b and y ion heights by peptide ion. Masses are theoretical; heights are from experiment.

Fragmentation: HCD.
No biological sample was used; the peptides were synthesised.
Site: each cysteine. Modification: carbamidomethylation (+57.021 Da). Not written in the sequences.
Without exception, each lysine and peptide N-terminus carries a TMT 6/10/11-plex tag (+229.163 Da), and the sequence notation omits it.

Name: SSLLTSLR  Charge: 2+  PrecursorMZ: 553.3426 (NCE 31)
```text
mass_to_charge 175.119 | y 100 | ion y1
mass_to_charge 288.203 | y 8 | ion y2
mass_to_charge 317.202 | y 17 | ion b1
mass_to_charge 375.235 | y 5 | ion y3
mass_to_charge 404.234 | y 12 | ion b2
mass_to_charge 476.283 | y 9 | ion y4
mass_to_charge 517.318 | y 33 | ion b3
mass_to_charge 589.367 | y 10 | ion y5
mass_to_charge 630.402 | y 48 | ion b4
mass_to_charge 702.451 | y 11 | ion y6
mass_to_charge 731.450 | y 40 | ion b5
mass_to_charge 789.483 | y 27 | ion y7
mass_to_charge 818.482 | y 61 | ion b6
mass_to_charge 931.566 | y 31 | ion b7
```

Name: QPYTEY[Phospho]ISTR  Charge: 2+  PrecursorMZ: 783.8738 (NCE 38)
```text
mass_to_charge 175.119 | y 23 | ion y1
mass_to_charge 276.167 | y 9 | ion y2
mass_to_charge 358.229 | y 100 | ion b1
mass_to_charge 363.199 | y 10 | ion y3
mass_to_charge 455.282 | y 2 | ion b2
mass_to_charge 476.283 | y 5 | ion y4
mass_to_charge 605.263 | y 1 | ion y9(2+)
mass_to_charge 618.345 | y 7 | ion b3
mass_to_charge 719.312 | y 6 | ion y5
mass_to_charge 848.435 | y 11 | ion b5
mass_to_charge 949.403 | y 6 | ion y7
mass_to_charge 1091.465 | y 4 | ion b6
mass_to_charge 1204.549 | y 1 | ion b7
mass_to_charge 1209.519 | y 27 | ion y9
mass_to_charge 1392.629 | y 1 | ion b9
```

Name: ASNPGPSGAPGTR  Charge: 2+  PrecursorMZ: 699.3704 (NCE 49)
```text
mass_to_charge 175.119 | y 59 | ion y1
mass_to_charge 276.167 | y 4 | ion y2
mass_to_charge 301.207 | y 76 | ion b1
mass_to_charge 333.188 | y 3 | ion y3
mass_to_charge 388.239 | y 60 | ion b2
mass_to_charge 430.241 | y 43 | ion y4
mass_to_charge 501.278 | y 14 | ion y5
mass_to_charge 502.282 | y 100 | ion b3
mass_to_charge 558.299 | y 14 | ion y6
mass_to_charge 599.335 | y 12 | ion b4
mass_to_charge 645.331 | y 9 | ion y7
mass_to_charge 656.357 | y 34 | ion b5
mass_to_charge 742.384 | y 16 | ion y8
mass_to_charge 799.406 | y 16 | ion y9
mass_to_charge 840.441 | y 5 | ion b7
mass_to_charge 896.458 | y 32 | ion y10
mass_to_charge 897.463 | y 21 | ion b8
mass_to_charge 1010.501 | y 5 | ion y11
mass_to_charge 1097.533 | y 4 | ion y12
```

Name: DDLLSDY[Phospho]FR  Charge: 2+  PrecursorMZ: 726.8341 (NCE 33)
```text
mass_to_charge 175.119 | y 53 | ion y1
mass_to_charge 322.187 | y 8 | ion y2
mass_to_charge 345.197 | y 40 | ion b1
mass_to_charge 460.224 | y 100 | ion b2
mass_to_charge 565.217 | y 75 | ion y3
mass_to_charge 573.308 | y 36 | ion b3
mass_to_charge 680.244 | y 8 | ion y4
mass_to_charge 686.392 | y 63 | ion b4
mass_to_charge 767.276 | y 31 | ion y5
mass_to_charge 773.424 | y 13 | ion b5
mass_to_charge 880.360 | y 21 | ion y6
mass_to_charge 888.451 | y 74 | ion b6
mass_to_charge 993.444 | y 50 | ion y7
mass_to_charge 1108.471 | y 20 | ion y8
mass_to_charge 1131.481 | y 18 | ion b7
mass_to_charge 1278.549 | y 12 | ion b8
```

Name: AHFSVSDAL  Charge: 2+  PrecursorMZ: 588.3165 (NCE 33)
```text
mass_to_charge 132.102 | y 8 | ion y1
mass_to_charge 203.139 | y 11 | ion y2
mass_to_charge 301.207 | y 6 | ion b1
mass_to_charge 336.687 | y 54 | ion b4(2+)
mass_to_charge 386.221 | y 10 | ion b5(2+)
mass_to_charge 405.198 | y 2 | ion y4
mass_to_charge 429.737 | y 16 | ion b6(2+)
mass_to_charge 438.266 | y 30 | ion b2
mass_to_charge 487.251 | y 100 | ion b7(2+)
mass_to_charge 522.769 | y 19 | ion b8(2+)
mass_to_charge 585.335 | y 18 | ion b3
mass_to_charge 672.367 | y 21 | ion b4
mass_to_charge 771.435 | y 10 | ion b5
mass_to_charge 858.467 | y 5 | ion b6
mass_to_charge 973.494 | y 8 | ion b7
mass_to_charge 1044.531 | y 2 | ion b8
```

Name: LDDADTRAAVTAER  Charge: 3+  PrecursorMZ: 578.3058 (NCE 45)
```text
mass_to_charge 175.119 | y 100 | ion y1
mass_to_charge 304.162 | y 6 | ion y2
mass_to_charge 343.254 | y 16 | ion b1
mass_to_charge 375.199 | y 9 | ion y3
mass_to_charge 437.249 | y 5 | ion y8(2+)
mass_to_charge 458.281 | y 26 | ion b2
mass_to_charge 476.246 | y 22 | ion y4
mass_to_charge 487.773 | y 70 | ion y9(2+)
mass_to_charge 508.764 | y 3 | ion b7(2+)
mass_to_charge 544.283 | y 3 | ion b8(2+)
mass_to_charge 573.308 | y 54 | ion b3
mass_to_charge 575.315 | y 16 | ion y5
mass_to_charge 579.801 | y 7 | ion b9(2+)
mass_to_charge 580.805 | y 5 | ion y11(2+)
mass_to_charge 629.335 | y 4 | ion b10(2+)
mass_to_charge 638.318 | y 2 | ion y12(2+)
mass_to_charge 644.345 | y 14 | ion b4
mass_to_charge 646.352 | y 19 | ion y6
mass_to_charge 679.859 | y 2 | ion b11(2+)
mass_to_charge 715.378 | y 1 | ion b12(2+)
mass_to_charge 717.389 | y 31 | ion y7
mass_to_charge 759.372 | y 36 | ion b5
mass_to_charge 860.420 | y 2 | ion b6
```

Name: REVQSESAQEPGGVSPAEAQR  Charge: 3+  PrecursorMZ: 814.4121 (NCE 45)
```text
mass_to_charge 175.119 | y 51 | ion y1
mass_to_charge 193.639 | y 3 | ion b1(2+)
mass_to_charge 258.161 | y 10 | ion b2(2+)
mass_to_charge 303.178 | y 9 | ion y2
mass_to_charge 307.695 | y 4 | ion b3(2+)
mass_to_charge 336.177 | y 5 | ion y6(2+)
mass_to_charge 371.724 | y 12 | ion b4(2+)
mass_to_charge 374.215 | y 45 | ion y3
mass_to_charge 386.271 | y 15 | ion b1
mass_to_charge 415.240 | y 13 | ion b5(2+)
mass_to_charge 479.761 | y 63 | ion b6(2+)
mass_to_charge 503.257 | y 12 | ion y4
mass_to_charge 515.314 | y 10 | ion b2
mass_to_charge 523.277 | y 53 | ion b7(2+)
mass_to_charge 558.796 | y 22 | ion b8(2+)
mass_to_charge 574.294 | y 16 | ion y5
mass_to_charge 614.382 | y 10 | ion b3
mass_to_charge 622.825 | y 26 | ion b9(2+)
mass_to_charge 671.347 | y 63 | ion y6
mass_to_charge 687.347 | y 9 | ion b10(2+)
mass_to_charge 742.441 | y 10 | ion b4
mass_to_charge 758.379 | y 58 | ion y7
mass_to_charge 829.473 | y 6 | ion b5
mass_to_charge 842.429 | y 2 | ion b14(2+)
mass_to_charge 857.448 | y 11 | ion y8
mass_to_charge 914.469 | y 22 | ion y9
mass_to_charge 958.516 | y 24 | ion b6
mass_to_charge 971.490 | y 53 | ion y10
mass_to_charge 1045.548 | y 22 | ion b7
mass_to_charge 1068.543 | y 100 | ion y11
mass_to_charge 1116.585 | y 22 | ion b8
mass_to_charge 1197.586 | y 9 | ion y12
mass_to_charge 1244.643 | y 10 | ion b9
mass_to_charge 1373.686 | y 7 | ion b10
```

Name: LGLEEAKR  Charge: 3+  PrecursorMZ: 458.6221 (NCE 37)
```text
mass_to_charge 175.119 | y 100 | ion y1
mass_to_charge 266.692 | y 3 | ion y2(2+)
mass_to_charge 302.211 | y 58 | ion y3(2+)
mass_to_charge 343.254 | y 22 | ion b1
mass_to_charge 366.732 | y 62 | ion y4(2+)
mass_to_charge 400.276 | y 47 | ion b2
mass_to_charge 431.253 | y 5 | ion y5(2+)
mass_to_charge 487.795 | y 7 | ion y6(2+)
mass_to_charge 513.360 | y 63 | ion b3
mass_to_charge 516.306 | y 46 | ion y7(2+)
mass_to_charge 600.374 | y 54 | ion b7(2+)
mass_to_charge 603.414 | y 3 | ion y3
mass_to_charge 642.402 | y 64 | ion b4
mass_to_charge 732.457 | y 4 | ion y4
mass_to_charge 771.445 | y 36 | ion b5
mass_to_charge 842.482 | y 8 | ion b6
mass_to_charge 861.499 | y 6 | ion y5
mass_to_charge 1031.605 | y 12 | ion y7
```